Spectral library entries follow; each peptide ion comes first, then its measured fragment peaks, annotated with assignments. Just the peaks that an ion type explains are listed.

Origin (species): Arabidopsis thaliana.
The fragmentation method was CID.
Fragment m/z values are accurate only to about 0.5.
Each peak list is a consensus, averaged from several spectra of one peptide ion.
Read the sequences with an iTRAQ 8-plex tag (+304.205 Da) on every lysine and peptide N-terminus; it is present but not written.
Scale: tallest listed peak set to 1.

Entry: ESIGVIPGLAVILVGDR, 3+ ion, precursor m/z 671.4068
290.3 0.12 "y2"
347.3 0.24 "y3"
446.3 0.49 "y4"
447.4 0.06 "y4+i"
452.4 0.18 "b6^2"
555.6 0.26 "y11^2"
559.3 0.18 "y5"
586.0 0.11 "b9^2"
621.6 0.44 "b10^2"
634.5 0.07 "b3"
654.4 0.12 "y6-H2O"
661.7 0.07 "y13^2"
727.4 0.53 "b12^2"
771.6 0.07 "y7"
784.0 1.00 "b13^2"
790.5 0.06 "b5"
833.7 0.93 "b14^2"
842.7 0.08 "y8"
862.1 0.69 "b15^2"
903.8 0.24 "b6"
904.7 0.12 "b6+i"
1109.7 0.11 "y11"
1241.6 0.06 "b10"
Match confidence: 99%

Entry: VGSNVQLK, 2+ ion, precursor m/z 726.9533
404.3 0.45 "b1"
451.3 0.41 "y1"
452.4 0.05 "y1+i"
461.2 0.08 "b2"
548.3 0.05 "b3"
564.5 0.16 "y2"
565.4 0.05 "y2+i"
662.4 0.11 "b4"
717.9 0.44 "parent-H2O^2"
761.5 0.15 "b5"
762.5 0.05 "b5+i"
791.6 0.09 "y4"
889.5 0.27 "b6"
890.5 0.07 "b6+i"
905.7 0.10 "y5"
906.6 0.05 "y5+i"
984.7 0.05 "b7-H2O"
992.6 0.09 "y6"
1002.6 0.40 "b7"
1003.6 0.12 "b7+i"
1031.6 0.05 "y7-H2O"
1032.6 0.08 "y7-NH3"
1049.6 1.00 "y7"
1050.6 0.26 "y7+i"
Match confidence: 99%